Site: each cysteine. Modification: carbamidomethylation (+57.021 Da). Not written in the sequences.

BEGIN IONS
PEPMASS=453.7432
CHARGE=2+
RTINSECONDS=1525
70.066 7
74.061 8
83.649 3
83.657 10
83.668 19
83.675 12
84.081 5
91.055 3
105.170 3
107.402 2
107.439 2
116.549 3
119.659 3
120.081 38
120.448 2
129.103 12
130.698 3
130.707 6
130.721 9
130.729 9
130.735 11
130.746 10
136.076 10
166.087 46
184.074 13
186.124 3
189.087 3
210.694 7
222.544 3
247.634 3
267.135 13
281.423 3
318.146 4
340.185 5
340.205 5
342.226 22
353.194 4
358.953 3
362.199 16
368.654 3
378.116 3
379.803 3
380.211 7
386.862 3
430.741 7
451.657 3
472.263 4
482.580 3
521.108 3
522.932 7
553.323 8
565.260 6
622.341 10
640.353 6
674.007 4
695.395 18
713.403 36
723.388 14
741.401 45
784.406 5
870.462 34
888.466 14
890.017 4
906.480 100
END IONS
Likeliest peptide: GKRPGGSTF - confident, 99%
Modified residues: none; Chemical formula: C39H63N13O12; Error: -0.1 ppm; Cleavages seen: 5 of 8; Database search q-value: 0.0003; Protein's organism: Homo sapiens; Measured neutral mass: 905.472 Da
Fragment annotation: y1 at 166.087, y2 at 267.135, y6 at 565.260, b2 at 186.124, b3 at 342.226, b6 at 553.323, b7 at 640.353, b8 at 741.401, b7-H2O at 622.341, b8-H2O at 723.388, b8-H2O 2+ at 362.199, a8 at 713.403, p at 906.480, P immonium at 70.066, T immonium at 74.061, K-NH3 immonium at 84.081, F immonium at 120.081

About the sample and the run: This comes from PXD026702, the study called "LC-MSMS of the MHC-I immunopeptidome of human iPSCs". This one is from Homo sapiens. These peptides were analyzed without prior protease digestion. The spectra were recorded on Q Exactive HF.